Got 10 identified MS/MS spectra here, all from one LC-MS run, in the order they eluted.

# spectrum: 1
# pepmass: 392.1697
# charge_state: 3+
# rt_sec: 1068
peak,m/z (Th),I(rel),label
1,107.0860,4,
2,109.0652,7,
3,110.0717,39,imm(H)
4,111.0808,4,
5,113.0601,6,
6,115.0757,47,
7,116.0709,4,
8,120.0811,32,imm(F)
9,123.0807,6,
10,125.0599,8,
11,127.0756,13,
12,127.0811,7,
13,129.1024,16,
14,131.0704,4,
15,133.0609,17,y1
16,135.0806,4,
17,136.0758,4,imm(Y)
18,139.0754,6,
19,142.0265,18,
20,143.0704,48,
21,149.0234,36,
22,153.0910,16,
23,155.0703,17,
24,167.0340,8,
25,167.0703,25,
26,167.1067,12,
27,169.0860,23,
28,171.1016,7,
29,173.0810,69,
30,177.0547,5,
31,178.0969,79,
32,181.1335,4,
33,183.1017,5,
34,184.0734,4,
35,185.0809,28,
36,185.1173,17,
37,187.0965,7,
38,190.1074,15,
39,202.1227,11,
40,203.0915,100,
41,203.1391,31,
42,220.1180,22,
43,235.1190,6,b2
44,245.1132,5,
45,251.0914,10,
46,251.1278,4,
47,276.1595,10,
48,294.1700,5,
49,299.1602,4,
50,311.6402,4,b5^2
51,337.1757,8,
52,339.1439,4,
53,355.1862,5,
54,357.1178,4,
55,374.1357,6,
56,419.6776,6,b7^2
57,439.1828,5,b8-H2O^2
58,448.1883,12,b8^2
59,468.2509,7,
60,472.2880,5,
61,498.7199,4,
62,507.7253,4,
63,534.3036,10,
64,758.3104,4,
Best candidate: HPSYHTDGFN
How sure: 0.90
Mass error: +2.8 ppm

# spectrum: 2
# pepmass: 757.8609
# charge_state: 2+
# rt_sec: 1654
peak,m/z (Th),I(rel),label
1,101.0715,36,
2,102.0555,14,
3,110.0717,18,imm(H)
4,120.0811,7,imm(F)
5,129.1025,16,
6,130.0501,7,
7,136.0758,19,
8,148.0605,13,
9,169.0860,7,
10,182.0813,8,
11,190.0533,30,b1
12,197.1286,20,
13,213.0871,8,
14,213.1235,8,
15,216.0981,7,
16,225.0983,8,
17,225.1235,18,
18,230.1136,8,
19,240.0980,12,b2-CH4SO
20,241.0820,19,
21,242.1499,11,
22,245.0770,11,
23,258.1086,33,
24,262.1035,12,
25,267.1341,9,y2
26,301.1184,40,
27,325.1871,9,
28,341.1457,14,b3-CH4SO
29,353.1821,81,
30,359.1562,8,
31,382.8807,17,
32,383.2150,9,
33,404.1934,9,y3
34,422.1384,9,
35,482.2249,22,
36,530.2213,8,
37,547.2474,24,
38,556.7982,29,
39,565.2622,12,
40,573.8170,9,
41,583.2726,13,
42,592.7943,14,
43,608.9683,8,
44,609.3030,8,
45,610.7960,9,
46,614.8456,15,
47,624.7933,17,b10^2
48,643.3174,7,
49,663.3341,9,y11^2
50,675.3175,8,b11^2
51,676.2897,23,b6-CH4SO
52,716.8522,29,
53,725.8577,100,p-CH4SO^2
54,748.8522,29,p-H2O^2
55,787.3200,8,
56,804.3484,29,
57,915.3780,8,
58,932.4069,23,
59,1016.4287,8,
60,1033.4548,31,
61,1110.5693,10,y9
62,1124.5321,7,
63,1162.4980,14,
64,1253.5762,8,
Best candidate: [+42.0106]-M[+15.9949]NTSFTRKSHTF
How sure: 0.90
Mass error: +5.9 ppm

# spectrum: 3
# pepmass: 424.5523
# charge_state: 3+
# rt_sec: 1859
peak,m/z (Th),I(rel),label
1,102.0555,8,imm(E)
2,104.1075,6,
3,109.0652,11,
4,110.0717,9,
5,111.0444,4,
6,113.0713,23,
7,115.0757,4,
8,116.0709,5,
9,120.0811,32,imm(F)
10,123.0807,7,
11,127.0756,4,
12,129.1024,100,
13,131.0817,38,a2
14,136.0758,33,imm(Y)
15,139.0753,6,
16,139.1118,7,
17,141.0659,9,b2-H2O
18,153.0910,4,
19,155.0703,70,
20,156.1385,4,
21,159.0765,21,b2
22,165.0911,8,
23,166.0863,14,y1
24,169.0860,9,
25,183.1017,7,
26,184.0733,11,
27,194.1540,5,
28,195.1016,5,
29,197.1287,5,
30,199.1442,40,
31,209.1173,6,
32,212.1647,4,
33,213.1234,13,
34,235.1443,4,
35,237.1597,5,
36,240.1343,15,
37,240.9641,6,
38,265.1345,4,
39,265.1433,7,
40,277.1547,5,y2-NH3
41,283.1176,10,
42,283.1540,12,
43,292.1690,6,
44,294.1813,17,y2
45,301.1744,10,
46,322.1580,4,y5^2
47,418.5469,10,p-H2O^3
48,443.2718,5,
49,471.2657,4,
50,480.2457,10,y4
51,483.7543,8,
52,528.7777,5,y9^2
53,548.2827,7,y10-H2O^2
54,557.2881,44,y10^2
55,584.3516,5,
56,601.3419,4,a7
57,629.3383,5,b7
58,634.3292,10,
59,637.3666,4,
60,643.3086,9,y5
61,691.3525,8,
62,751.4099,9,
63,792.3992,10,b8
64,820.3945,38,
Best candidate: GTGGRSIYGEKF
How sure: 0.99
Mass error: +3.5 ppm

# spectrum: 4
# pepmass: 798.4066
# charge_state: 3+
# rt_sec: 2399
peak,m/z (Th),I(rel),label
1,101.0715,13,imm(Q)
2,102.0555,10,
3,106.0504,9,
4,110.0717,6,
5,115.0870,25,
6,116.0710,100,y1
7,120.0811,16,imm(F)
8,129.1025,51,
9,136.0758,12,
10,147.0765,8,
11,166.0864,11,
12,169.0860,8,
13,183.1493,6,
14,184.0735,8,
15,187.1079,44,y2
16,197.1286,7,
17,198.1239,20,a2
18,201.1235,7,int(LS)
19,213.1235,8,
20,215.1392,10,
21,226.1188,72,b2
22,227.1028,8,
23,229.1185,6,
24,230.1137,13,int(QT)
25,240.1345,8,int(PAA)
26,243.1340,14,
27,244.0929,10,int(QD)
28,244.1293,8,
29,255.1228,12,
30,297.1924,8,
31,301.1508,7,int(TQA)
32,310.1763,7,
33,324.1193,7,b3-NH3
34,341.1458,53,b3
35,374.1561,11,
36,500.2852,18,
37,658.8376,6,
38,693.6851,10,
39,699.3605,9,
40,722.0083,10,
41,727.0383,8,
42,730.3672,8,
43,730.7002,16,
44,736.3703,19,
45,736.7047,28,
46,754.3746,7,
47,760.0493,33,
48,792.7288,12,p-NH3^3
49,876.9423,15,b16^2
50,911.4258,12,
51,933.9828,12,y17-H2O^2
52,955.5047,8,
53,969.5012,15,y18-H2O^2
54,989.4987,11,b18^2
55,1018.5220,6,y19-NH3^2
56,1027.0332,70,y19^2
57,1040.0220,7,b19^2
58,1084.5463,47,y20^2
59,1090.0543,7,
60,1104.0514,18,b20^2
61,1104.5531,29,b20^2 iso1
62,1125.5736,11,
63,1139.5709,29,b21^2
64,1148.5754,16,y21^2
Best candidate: PQDPAALSFRRNSSPQPQTQAP
How sure: 0.90
Mass error: +4.0 ppm

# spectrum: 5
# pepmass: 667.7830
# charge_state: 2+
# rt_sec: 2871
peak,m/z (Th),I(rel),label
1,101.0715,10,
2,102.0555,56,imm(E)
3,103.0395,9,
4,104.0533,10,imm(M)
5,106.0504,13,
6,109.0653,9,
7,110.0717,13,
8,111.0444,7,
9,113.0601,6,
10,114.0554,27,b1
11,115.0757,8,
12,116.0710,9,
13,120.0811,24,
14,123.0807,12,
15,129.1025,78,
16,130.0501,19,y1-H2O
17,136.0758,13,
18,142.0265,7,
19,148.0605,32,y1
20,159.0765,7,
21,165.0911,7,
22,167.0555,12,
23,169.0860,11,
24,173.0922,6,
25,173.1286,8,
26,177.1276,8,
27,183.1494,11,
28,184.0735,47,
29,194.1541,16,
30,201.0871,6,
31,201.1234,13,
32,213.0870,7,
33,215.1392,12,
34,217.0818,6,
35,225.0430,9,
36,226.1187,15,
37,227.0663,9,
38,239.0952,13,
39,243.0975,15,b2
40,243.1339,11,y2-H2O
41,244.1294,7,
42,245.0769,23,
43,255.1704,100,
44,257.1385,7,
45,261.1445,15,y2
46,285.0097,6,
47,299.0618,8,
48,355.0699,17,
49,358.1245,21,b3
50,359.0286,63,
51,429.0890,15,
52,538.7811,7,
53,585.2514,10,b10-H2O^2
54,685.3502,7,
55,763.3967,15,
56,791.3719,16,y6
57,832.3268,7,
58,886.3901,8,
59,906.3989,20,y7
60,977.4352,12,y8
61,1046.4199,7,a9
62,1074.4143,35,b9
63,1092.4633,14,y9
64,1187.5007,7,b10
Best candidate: [+42.0106]-AEDADMRNELE
How sure: 0.99
Mass error: +4.4 ppm

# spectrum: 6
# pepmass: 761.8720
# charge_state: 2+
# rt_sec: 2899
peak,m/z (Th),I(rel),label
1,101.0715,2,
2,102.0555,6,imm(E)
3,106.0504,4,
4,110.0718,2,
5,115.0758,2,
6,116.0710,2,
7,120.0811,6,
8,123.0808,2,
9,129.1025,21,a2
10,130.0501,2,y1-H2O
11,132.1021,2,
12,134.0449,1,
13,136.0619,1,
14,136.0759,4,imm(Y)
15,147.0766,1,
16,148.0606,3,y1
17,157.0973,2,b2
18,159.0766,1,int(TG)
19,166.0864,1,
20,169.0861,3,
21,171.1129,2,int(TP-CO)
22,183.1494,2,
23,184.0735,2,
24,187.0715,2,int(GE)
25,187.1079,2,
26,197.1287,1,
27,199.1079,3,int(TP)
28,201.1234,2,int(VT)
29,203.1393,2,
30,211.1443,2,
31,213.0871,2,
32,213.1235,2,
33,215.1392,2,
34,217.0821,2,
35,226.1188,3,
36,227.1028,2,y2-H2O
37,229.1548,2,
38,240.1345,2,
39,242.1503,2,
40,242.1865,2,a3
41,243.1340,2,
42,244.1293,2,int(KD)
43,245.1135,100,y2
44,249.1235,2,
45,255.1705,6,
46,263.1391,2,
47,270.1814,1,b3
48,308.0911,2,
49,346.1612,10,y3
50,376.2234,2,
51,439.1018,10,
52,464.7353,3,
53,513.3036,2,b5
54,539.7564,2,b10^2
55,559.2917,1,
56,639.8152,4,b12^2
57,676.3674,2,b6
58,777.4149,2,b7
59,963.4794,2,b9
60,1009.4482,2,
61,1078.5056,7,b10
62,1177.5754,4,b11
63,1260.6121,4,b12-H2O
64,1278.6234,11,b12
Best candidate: GVLKDYTGEDVTPE
How sure: 0.99
Mass error: +6.3 ppm

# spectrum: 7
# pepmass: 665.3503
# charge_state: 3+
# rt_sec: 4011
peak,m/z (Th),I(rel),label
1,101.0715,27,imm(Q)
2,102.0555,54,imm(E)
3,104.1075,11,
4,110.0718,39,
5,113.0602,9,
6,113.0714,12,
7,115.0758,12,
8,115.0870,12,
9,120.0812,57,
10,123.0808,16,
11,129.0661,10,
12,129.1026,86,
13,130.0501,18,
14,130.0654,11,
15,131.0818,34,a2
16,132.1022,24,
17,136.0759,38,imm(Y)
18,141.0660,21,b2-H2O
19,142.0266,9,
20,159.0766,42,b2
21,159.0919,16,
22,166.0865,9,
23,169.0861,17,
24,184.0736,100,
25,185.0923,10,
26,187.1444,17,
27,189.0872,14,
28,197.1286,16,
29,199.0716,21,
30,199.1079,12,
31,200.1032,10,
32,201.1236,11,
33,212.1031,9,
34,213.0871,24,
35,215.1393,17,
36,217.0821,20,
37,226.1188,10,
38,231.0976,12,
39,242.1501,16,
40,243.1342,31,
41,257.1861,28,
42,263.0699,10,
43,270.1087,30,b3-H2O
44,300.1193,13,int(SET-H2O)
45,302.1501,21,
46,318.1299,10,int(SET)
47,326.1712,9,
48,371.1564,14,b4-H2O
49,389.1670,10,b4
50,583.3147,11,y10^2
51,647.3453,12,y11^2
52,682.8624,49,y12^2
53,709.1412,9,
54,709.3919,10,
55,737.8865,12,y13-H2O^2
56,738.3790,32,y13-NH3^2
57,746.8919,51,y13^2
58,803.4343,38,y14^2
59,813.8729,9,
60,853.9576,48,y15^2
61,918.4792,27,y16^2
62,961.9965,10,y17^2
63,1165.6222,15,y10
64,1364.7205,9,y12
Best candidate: ASETLQAQSEEAKRLLGY
How sure: 0.90
Mass error: +8.7 ppm

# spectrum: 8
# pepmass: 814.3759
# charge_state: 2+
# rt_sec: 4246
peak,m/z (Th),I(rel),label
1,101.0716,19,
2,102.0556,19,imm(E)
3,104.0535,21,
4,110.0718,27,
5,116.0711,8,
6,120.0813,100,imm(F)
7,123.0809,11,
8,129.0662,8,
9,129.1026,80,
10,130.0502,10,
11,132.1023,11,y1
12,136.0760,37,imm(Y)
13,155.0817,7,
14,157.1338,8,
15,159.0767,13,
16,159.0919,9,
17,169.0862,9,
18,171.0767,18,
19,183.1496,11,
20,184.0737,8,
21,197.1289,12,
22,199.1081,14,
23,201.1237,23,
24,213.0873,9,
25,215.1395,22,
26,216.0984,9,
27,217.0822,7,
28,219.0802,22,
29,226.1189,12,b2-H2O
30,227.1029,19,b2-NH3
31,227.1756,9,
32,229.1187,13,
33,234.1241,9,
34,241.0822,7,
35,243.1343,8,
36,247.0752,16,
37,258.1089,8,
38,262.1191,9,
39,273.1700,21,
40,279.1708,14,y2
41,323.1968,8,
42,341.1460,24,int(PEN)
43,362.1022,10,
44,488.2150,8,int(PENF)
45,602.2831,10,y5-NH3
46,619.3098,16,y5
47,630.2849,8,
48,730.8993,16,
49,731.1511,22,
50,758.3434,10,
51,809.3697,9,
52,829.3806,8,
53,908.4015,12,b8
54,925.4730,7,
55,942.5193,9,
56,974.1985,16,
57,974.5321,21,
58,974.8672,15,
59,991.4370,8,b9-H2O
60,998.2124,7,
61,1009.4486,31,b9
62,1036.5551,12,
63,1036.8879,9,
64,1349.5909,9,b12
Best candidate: KDYTGEDVTPENFL
How sure: 0.90
Mass error: -2.5 ppm

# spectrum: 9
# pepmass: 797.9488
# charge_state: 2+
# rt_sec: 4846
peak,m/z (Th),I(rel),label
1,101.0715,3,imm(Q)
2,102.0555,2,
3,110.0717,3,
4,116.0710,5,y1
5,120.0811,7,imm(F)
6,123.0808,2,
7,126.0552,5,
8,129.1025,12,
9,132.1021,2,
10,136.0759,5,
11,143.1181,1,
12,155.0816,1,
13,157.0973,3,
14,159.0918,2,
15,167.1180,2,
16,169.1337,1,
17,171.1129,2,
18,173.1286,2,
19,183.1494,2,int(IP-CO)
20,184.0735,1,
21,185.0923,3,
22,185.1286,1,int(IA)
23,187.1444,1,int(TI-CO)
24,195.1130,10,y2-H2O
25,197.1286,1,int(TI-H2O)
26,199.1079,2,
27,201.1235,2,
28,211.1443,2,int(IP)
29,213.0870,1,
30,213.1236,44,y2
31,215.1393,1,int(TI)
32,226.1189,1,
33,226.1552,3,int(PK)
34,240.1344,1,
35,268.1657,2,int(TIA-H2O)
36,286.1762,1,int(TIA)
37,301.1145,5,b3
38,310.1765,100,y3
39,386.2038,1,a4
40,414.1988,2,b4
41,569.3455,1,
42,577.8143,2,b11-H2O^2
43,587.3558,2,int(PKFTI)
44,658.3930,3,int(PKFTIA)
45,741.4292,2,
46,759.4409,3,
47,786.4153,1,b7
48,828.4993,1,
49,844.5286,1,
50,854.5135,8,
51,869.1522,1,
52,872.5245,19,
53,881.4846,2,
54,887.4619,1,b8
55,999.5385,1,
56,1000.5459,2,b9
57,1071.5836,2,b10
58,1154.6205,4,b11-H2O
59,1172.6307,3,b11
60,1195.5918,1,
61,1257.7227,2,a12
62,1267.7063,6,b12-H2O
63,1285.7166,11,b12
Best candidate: GDQIPKFTIATLPPP
How sure: 0.99
Mass error: +4.0 ppm

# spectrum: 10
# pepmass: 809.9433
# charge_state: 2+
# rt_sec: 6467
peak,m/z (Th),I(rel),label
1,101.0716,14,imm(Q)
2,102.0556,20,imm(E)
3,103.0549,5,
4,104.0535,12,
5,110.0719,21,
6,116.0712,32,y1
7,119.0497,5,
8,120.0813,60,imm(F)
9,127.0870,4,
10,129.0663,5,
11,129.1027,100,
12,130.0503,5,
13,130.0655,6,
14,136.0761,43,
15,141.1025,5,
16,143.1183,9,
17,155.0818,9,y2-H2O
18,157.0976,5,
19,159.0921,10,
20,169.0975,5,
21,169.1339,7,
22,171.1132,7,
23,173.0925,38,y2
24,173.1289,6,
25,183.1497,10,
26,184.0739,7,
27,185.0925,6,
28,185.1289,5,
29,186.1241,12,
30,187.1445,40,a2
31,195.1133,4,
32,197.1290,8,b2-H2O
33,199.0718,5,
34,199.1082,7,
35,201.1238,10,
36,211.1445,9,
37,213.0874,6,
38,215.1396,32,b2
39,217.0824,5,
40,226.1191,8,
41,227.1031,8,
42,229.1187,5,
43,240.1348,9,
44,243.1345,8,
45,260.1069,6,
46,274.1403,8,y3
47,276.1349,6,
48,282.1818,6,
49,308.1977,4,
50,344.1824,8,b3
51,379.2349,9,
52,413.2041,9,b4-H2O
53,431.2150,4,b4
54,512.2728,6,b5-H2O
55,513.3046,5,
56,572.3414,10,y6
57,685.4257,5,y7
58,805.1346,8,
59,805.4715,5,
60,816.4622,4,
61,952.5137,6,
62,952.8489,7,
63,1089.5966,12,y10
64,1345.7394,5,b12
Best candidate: TLESVFQELGKLTGP
How sure: 0.99
Mass error: +6.6 ppm

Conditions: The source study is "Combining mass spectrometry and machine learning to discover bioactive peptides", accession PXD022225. The sample material stems from Mus musculus. Heat-stabilized tissue extracted with 0.5% acetic acid or 6 M urea, 10 kDa MWCO filtration, C8 StageTips, no reduction/alkylation; nano-LC C18 160 min gradient on Q Exactive/QE HF, top6 HCD DDA. Conditions of this sample: material: brain; strain: C57BL/KS; genotype: Lepr db/+; health: lean control; time: age 15 weeks. No protease step here; the peptides were measured undigested. Fragmentation used: HCD.